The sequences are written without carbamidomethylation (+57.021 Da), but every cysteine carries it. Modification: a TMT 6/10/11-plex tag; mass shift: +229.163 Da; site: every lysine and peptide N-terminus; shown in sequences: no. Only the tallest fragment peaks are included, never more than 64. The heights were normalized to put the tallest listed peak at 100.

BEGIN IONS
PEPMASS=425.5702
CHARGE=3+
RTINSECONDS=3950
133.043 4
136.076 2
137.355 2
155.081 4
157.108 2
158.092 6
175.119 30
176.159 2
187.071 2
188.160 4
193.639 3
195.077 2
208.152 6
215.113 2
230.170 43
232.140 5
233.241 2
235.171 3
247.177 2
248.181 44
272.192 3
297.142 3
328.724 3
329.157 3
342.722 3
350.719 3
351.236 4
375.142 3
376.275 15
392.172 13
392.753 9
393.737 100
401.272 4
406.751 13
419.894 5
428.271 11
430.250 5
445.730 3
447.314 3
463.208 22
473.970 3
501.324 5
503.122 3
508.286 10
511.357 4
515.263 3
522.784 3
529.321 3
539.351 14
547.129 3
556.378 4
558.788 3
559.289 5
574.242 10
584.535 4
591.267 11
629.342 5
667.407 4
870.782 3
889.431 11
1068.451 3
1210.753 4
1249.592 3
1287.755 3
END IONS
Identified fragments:
* 175.119 = y1 +R
* 232.140 = y2 +G
* 392.172 = y3 +C
* 463.208 = y4 +A
* 591.267 = y5 +Q
* 889.431 = y8 +GLQ
* 193.639 = b1++ +R
* 556.378 = b3 +GL
* 342.722 = b4++ +Q
* 406.751 = b5++ +Q
* 157.108 = y1-H2O
* 158.092 = y1-NH3
* 215.113 = y2-NH3
* 375.142 = y3-NH3
* 574.242 = y5-NH3
* 539.351 = b3-NH3
* 667.407 = b4-NH3
* 419.894 = p-NH3+++
* 133.043 = Imm-C(cam)
* 230.170 = cleaved tag
Top candidate: RGLQQACGR
Chance of being right: 0.99
Modifications: only the fixed ones
Elemental formula: C48[13C]4H92N19[15N]O15S
Error: +0.9 ppm
Intensity explained: 40%
Cleavages seen: 7 of 8
Source protein: Ciliary rootlet coiled-coil protein 2 (CROCC2, H7BZ55)
Position in protein: 687-695
Taxon: Homo sapiens
Order not shown by the fragments: G2-L3

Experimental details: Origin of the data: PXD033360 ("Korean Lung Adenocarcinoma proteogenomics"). Material from Homo sapiens was analysed. The protease here was trypsin. Fragmentation by HCD; spectra measured on Q Exactive.